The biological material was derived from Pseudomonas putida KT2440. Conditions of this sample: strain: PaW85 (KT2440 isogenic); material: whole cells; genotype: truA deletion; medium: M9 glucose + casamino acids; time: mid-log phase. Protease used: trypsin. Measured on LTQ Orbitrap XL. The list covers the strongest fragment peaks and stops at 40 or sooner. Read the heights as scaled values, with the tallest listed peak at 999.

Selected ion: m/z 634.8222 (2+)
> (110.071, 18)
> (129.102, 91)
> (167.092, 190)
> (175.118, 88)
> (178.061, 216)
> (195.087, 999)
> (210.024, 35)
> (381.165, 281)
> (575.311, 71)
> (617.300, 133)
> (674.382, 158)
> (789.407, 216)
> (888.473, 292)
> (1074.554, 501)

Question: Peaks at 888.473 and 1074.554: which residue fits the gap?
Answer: The match is tryptophan (W): gap 186.081, residue mass 186.079.

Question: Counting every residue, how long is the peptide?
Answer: It contains 11 residues.

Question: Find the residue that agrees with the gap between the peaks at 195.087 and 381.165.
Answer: gap=186.078; residue=tryptophan (W); residue mass=186.079

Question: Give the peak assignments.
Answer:
110.071: H immonium
167.092: a2
175.118: y1
195.087: b2
381.165: b3
575.311: y5
674.382: y6
789.407: y7
888.473: y8
1074.554: y9

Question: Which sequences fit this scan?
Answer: GHWVDVGTLER, 0.99